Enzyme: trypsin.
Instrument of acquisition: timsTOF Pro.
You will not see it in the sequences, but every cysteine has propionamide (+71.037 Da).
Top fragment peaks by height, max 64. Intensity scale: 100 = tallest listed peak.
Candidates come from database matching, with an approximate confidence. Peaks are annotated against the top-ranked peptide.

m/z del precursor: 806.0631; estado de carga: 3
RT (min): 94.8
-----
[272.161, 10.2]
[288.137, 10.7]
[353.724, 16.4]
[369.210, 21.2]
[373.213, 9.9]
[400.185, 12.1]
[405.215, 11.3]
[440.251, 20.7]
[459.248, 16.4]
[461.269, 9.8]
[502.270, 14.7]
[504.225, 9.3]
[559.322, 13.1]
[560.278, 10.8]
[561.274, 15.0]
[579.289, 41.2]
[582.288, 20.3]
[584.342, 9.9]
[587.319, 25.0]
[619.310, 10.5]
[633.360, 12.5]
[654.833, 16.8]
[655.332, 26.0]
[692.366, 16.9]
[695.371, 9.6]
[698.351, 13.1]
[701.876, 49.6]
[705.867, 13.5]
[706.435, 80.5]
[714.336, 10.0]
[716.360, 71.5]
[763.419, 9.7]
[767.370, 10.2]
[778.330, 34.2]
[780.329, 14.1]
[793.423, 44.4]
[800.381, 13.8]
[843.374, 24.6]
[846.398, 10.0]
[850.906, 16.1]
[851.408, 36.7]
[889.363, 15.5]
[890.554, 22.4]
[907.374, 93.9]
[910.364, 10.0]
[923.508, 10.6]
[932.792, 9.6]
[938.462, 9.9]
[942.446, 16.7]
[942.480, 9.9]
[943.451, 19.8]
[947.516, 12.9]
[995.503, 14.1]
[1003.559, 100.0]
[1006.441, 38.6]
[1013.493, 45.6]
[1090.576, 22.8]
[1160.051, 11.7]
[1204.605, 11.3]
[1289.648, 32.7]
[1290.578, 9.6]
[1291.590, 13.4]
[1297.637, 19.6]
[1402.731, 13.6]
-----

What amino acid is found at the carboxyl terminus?
The residue is arginine (R).

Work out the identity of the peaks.
internal GLT at 272.161; b4 at 369.210; b5 at 440.251; y3 at 459.248; a6 at 559.322; internal PEALGN at 582.288; b6 at 587.319; b7-H2O at 698.351; y6-CH4SO at 714.336; b7 at 716.360; y6 at 778.330; p-NH3^3 at 800.381; y7-CH4SO at 843.374; y15^2 at 850.906; y7-H2O at 889.363; y7 at 907.374; b9 at 942.446; b9 iso1 at 943.451; y8 at 1006.441; b10 at 1013.493; y21^2 at 1160.051; y11 at 1290.578; y11 iso1 at 1291.590; b13 at 1297.637

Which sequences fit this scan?
PGLTAFEPEALGNLVEGM(ox)DFHR (99%)